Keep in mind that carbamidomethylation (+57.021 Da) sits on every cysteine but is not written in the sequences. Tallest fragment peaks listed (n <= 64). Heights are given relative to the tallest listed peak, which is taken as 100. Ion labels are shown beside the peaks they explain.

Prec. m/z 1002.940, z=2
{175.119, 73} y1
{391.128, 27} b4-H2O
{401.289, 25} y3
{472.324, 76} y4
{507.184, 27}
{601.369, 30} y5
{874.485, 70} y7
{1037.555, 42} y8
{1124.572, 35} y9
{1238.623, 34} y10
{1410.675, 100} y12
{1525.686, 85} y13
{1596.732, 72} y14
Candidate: SSSM[Oxidation]ADGDNSYCLEAIIR (very strong, 99%)
Modified residues: oxidation on M4; Formula: C80H129N23O33S2; Theoretical neutral mass: 2003.8565 Da; Share of listed intensity explained: 96%; Cleavages seen: 11 of 17; Neutral mass: 2003.865 Da

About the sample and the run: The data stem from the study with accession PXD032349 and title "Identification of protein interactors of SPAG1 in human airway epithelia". The analysed material came from Homo sapiens. Proteolysis was carried out with trypsin. The mass spectrometer used was Q Exactive HF, with HCD as the fragmentation method.